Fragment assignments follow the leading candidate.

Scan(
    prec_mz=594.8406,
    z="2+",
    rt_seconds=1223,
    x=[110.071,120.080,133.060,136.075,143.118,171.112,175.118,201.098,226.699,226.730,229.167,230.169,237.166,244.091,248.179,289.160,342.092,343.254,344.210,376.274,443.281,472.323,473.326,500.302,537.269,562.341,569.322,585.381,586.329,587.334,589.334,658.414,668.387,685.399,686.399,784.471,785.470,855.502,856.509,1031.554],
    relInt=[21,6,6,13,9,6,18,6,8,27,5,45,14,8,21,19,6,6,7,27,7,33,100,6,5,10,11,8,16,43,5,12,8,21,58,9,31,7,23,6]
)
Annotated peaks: 230.169 = whole tag | 785.470 = b5 | 289.160 = y2 | 175.118 = y1 | 586.329 = prec-17(2+) | 585.381 = b3 | 343.254 = b1
Best match: [TMT6plex]-IIEISDNR (prob. 0.85); or [TMT6plex]-LLDLESNR (prob. 0.05)
The fragments do not clearly separate these candidates.
Theoretical neutral mass: 1187.6713 Da; Precursor error: -3.9 ppm; Matched intensity: 20%; Precursor neutral mass: 1187.667 Da

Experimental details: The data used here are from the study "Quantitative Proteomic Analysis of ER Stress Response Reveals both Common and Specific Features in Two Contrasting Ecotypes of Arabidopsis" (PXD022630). Sample from Arabidopsis thaliana. The sample: material: whole seedlings. Digestion protease: trypsin. Data were collected with HCD fragmentation on Q Exactive.